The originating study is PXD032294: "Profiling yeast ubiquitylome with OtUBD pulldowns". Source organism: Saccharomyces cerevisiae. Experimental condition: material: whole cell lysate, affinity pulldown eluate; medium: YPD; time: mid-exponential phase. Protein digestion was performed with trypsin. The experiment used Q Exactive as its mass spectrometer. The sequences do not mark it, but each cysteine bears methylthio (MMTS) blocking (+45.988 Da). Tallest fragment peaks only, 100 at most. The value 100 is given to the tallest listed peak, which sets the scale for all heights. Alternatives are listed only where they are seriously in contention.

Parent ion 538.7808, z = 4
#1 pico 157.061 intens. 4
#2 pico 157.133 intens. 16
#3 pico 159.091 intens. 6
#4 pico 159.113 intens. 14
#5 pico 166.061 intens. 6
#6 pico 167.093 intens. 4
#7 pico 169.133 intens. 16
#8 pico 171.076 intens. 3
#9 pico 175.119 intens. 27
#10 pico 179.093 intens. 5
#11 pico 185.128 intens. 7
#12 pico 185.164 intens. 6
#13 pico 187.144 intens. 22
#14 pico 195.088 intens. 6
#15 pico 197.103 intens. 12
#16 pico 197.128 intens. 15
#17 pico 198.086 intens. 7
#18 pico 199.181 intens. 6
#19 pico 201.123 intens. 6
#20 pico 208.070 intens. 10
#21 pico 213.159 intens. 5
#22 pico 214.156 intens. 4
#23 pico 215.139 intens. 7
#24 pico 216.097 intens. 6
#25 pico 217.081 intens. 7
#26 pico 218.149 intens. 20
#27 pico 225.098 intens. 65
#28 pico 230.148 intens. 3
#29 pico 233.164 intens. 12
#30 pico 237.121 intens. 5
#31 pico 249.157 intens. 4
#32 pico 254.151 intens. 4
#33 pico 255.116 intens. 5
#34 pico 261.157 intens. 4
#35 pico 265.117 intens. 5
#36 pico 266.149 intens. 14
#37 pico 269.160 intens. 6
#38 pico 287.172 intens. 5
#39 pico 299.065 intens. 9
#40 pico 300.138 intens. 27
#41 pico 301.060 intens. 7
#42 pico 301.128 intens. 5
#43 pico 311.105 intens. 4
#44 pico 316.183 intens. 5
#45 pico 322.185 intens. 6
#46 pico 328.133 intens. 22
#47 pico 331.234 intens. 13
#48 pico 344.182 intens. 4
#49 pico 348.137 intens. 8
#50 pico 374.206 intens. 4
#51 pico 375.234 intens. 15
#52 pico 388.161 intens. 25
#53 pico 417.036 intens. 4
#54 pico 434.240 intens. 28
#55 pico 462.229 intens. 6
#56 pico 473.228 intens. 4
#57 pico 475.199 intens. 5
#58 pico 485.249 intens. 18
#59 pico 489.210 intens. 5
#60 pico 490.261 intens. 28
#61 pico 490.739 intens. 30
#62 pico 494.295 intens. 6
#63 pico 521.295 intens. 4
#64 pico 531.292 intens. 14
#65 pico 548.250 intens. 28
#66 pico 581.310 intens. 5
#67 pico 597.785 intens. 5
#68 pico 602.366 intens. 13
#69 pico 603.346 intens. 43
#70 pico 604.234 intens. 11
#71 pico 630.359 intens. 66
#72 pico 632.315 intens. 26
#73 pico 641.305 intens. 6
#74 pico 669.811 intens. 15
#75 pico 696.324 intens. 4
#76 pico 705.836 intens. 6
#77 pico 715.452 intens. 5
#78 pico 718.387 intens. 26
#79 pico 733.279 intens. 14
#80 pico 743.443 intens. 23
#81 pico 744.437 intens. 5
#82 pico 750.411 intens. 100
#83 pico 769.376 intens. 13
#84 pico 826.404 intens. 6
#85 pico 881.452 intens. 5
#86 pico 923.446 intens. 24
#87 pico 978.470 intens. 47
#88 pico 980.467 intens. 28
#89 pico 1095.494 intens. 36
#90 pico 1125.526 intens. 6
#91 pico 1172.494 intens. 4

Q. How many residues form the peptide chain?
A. Its length is 20 residues.

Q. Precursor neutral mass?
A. It is 2151.094 Da, since (m/z − 1.00728) × 4 gives that value.

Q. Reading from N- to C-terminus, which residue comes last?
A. Arginine, symbol R.

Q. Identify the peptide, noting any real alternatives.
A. KTGFPVIAGSVN[Deamidated]GPGHFYFR (prob. 99%)

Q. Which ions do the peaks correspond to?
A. 630.36 b6 | 1095.49 y9 | 490.74 y8 2+ | 434.24 b4 | 980.47 y8 | 548.25 y9 2+ | 175.12 y1 | 632.32 y4 | 923.45 y7 | 743.44 b7 | 485.25 y3 | 669.81 y12 2+ | 266.15 b5 2+ | 531.29 b5 | 769.38 y5 | 602.37 a6 | 198.09 internal-AGS-H2O | 462.23 y7 2+ | 826.40 y6 | 641.31 y11 2+ | 216.10 internal-AGS | 269.16 b3-H2O | 322.19 y2 | 597.79 y10 2+ | 715.45 a7 | 287.17 b3 | 696.32 y13-H2O 2+ | 230.15 b2